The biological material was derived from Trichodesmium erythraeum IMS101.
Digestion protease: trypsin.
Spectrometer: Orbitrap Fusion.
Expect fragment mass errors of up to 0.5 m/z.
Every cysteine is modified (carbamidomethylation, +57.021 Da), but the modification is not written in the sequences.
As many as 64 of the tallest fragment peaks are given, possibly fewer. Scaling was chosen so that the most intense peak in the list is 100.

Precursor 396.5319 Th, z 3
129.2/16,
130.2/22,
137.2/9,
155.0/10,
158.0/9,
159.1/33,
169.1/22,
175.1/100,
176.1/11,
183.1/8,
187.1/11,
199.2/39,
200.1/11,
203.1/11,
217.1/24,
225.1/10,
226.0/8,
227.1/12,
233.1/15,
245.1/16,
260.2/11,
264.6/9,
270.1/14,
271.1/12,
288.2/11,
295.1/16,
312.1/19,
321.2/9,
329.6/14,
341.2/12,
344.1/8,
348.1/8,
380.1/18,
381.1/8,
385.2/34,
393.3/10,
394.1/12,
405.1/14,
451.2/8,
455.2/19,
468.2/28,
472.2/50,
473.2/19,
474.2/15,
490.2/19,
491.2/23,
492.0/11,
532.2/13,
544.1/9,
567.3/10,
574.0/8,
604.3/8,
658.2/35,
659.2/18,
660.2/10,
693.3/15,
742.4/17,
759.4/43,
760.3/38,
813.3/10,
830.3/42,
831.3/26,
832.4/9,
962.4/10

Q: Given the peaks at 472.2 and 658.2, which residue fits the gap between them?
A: A gap of 186.0 fits tryptophan (W), residue mass 186.1.

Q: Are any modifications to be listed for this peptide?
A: No modifications to list.

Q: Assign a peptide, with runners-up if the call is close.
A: IIMATWCHR (prob. 99%)

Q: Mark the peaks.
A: 175.1 = y1; 472.2 = y3; 759.4 = y5; 830.3 = y6; 199.2 = a2; 658.2 = y4; 159.1 = imm W; 831.3 = y6 M+1; 473.2 = y3 M+1; 455.2 = y3-NH3; 312.1 = y2; 659.2 = y4 M+1; 380.1 = y5^2+; 295.1 = y2-NH3; 329.6 = y4^2+; 227.1 = b2; 813.3 = y6-NH3; 158.0 = y1-NH3

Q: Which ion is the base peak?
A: The signal at m/z 175.1 is annotated y1: the last residue (R), charge 1+.

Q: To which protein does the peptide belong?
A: Methyltransferase type 11 (Tery_3884, Q10XV3), residues 169 to 177.